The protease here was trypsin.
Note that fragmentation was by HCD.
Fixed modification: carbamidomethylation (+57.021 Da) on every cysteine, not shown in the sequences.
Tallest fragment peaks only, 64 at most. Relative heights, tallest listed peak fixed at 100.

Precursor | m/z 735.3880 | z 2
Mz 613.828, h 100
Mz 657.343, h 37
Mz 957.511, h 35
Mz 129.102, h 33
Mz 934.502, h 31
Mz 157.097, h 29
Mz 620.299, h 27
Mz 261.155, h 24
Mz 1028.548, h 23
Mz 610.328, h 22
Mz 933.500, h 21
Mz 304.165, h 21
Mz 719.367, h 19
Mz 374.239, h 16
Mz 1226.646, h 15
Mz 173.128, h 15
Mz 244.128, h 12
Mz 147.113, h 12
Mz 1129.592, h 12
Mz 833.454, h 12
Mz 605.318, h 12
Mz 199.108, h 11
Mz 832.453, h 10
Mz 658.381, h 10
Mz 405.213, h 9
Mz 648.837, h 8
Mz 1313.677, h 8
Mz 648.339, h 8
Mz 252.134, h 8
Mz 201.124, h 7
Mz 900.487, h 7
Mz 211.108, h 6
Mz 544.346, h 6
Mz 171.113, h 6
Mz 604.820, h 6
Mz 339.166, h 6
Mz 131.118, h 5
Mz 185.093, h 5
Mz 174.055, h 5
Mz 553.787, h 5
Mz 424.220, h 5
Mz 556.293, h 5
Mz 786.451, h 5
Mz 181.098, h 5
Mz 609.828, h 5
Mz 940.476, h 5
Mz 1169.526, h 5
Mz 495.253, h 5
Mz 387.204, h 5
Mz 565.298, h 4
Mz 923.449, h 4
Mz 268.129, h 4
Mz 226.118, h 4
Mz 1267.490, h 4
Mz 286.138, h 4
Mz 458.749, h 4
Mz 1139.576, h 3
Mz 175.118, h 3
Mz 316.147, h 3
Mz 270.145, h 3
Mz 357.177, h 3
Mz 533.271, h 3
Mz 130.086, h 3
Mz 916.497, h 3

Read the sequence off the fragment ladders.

Precursor m/z = 735.3880, charge = 2+, neutral mass = 1468.761 Da.

y ladder, read from the C-terminal end, beginning with water plus a proton (19.018):
y1 147.113: +128.095 = K
y2 261.155: +114.042 = N
y3 374.239: +113.084 = L/I
y5 544.346: +170.107 = a gap, perhaps A + V, or G + L/I
y6 658.381: +114.035 = N
y7 786.451: +128.070 = Q
y8 900.487: +114.036 = N
y9 957.511: +57.024 = G
y10 1028.548: +71.037 = A
y11 1129.592: +101.044 = T
y12 1226.646: +97.054 = P
y13 1313.677: +87.031 = S
From the end of the y ladder to the whole peptide (MH+): 156.09 = a gap, perhaps R, or G + V

The b series goes from the N-terminus, and its starting value is a proton (1.007):
b? 157.097: +156.090 = a gap, perhaps R, or G + V
b? 244.128: +87.031 = S

What the steps support is [gap 156.090]SPTAGNQN[gap 170.107]LNK; they leave the rest open. Read L as L or I.

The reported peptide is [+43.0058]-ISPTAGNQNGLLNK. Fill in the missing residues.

Gap 156.090 -> [+43.0058]-I (156.090)
Gap 170.107 -> GL (170.106)
Total: 1468.763 Da calculated, 1468.761 Da from the precursor.

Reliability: 99%
Peak annotations:
m/z 147.113: y1
m/z 261.155: y2
m/z 374.239: y3
m/z 544.346: y5
m/z 658.381: y6
m/z 786.451: y7
m/z 900.487: y8
m/z 957.511: y9
m/z 1028.548: y10
m/z 1129.592: y11
m/z 565.298: y11 2+
m/z 1226.646: y12
m/z 613.828: y12 2+
m/z 1313.677: y13
m/z 657.343: y13 2+
m/z 157.097: b1
m/z 244.128: b2
m/z 130.086: y1-NH3
m/z 940.476: y9-NH3
m/z 556.293: y11-H2O 2+
m/z 604.820: y12-H2O 2+
m/z 605.318: y12-NH3 2+
m/z 648.339: y13-H2O 2+
m/z 226.118: b2-H2O
m/z 424.220: b4-H2O
m/z 495.253: b5-H2O
m/z 129.102: a1
m/z 171.113: internal GL
m/z 181.098: internal PT-H2O
m/z 185.093: internal SP
m/z 199.108: internal PT
m/z 252.134: internal PTA-H2O
m/z 268.129: internal SPT-H2O
m/z 270.145: internal PTA
m/z 286.138: internal SPT
m/z 357.177: internal SPTA
m/z 648.837: y13-H2O 2+ isotope